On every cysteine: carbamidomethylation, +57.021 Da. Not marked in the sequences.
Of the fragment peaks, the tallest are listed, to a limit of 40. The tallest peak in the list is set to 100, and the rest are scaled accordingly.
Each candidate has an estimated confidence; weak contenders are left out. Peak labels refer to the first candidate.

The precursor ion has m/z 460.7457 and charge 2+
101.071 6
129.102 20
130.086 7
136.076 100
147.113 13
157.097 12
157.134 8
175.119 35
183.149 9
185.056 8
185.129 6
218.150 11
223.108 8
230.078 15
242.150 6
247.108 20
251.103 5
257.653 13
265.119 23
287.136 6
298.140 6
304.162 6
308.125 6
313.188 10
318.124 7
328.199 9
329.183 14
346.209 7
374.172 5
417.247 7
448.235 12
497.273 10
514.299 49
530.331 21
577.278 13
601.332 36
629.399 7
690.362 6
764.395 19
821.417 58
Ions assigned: 136.076 Imm-Y, 821.417 y(7), 514.299 y(4), 601.332 y(5), 175.119 y(1), 129.102 a(2), 764.395 y(6), 257.653 y(4)++, 157.097 b(2), 497.273 y(4)-NH3, 223.108 int YS-CO, 417.247 y(3), 308.125 int GYS, 287.136 y(2)-NH3, 304.162 y(2), 251.103 int YS
Best hit: VGYSPIER
Confidence in the match: very strong, 99%
Mods: none
Mass error: +0.6 ppm
Matched intensity: 61%
Bonds covered: 7 of 7
Species: Fusobacterium nucleatum
Precursor neutral mass: 919.477 Da
Order taken from the database: none

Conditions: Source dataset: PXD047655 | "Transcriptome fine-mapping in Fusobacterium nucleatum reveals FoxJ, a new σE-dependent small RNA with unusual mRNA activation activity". Organism of origin: Fusobacterium nucleatum subsp. nucleatum ATCC 23726. Enzymatic digestion was performed using trypsin. Fragmentation: HCD; instrument: Orbitrap Fusion.